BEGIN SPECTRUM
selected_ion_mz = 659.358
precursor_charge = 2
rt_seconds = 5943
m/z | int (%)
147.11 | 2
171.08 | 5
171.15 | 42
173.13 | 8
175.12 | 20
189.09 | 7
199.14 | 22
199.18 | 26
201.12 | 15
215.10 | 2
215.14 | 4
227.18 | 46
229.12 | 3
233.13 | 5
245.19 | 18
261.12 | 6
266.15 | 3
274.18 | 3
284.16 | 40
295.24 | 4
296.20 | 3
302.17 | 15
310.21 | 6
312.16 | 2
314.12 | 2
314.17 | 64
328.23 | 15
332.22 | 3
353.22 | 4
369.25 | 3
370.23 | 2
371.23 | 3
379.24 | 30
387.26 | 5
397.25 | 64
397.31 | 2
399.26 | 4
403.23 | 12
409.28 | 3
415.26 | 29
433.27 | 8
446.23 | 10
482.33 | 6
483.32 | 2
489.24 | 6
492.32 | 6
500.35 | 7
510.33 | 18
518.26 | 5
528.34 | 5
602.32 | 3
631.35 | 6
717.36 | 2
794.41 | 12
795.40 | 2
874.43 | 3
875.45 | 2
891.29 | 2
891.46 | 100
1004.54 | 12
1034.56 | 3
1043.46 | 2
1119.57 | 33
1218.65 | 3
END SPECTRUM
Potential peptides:
1. VVDLPYIDIDR | 99%
Modified residues: none | Elemental formula: C60H96N14O19 | Explained intensity: 47% | Bond coverage: 9 of 10 | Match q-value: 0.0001 | Precursor neutral mass: 1316.701 Da
Assigned peaks: 171.15 = a2; 175.12 = y1; 199.14 = b2; 201.12 = int DL-CO; 215.10 = int VD; 229.12 = int DL; 233.13 = int PY-CO; 261.12 = int PY; 314.17 = b3; 403.23 = y3; 446.23 = y7++; 489.24 = int DLPY; 518.26 = y4; 602.32 = int PYIDI; 631.35 = y5; 794.41 = y6; 874.43 = y7-NH3; 891.46 = y7; 1004.54 = y8; 1119.57 = y9; 1218.65 = y10

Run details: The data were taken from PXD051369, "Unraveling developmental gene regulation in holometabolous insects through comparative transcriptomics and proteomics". Source species: Bombyx mori. Experimental condition: material: whole animal; time: pupa, day 3 post-pupation; stage: pupa. Protease: trypsin. Spectra were recorded on Orbitrap Exploris 480 using HCD fragmentation.